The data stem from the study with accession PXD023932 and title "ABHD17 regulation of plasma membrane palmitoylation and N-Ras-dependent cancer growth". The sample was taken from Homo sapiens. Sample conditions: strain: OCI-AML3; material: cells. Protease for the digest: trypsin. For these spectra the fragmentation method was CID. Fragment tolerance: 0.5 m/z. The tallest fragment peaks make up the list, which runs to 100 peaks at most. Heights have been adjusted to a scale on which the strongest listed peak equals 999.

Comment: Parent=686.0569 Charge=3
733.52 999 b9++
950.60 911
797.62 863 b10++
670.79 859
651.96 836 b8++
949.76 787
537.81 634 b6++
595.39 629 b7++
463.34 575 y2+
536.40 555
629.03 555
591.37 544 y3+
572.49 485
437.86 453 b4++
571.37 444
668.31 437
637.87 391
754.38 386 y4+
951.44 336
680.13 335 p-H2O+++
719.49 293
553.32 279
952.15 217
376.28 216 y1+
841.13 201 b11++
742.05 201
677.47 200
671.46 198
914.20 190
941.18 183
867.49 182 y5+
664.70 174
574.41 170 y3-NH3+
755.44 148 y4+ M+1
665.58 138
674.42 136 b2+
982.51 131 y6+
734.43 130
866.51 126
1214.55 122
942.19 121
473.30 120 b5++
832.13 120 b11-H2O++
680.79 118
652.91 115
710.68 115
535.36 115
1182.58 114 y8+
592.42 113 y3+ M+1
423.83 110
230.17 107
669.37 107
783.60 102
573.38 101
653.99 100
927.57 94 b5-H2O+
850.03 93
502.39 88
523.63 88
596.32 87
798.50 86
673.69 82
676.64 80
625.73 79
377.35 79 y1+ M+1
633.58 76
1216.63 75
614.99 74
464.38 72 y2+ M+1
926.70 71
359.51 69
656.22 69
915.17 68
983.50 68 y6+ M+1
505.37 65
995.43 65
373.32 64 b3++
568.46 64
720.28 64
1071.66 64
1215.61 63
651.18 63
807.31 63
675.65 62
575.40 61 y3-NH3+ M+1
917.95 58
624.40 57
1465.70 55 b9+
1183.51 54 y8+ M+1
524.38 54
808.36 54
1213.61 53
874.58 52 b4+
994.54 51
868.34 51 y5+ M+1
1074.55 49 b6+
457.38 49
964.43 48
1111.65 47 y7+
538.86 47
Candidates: {"(+229.16)-SK(+229.16)AEAES(+27.99)LYQSK(+229.16)": "high"}
Modifications: a TMT 6/10/11-plex tag on the N-terminus, a TMT 6/10/11-plex tag on K2, formylation on S7 and a TMT 6/10/11-plex tag on K12
Chemical formula: C82[13C]12H153N18[15N]3O29
Theoretical neutral mass: 2055.1457 Da
Error: +1.6 ppm
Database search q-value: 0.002
Protein match: Keratin, type II cytoskeletal 1 (KRT1, P04264)
Position in protein: 365-376
Measured neutral mass: 2055.149 Da
Order not shown by the fragments: S1-K2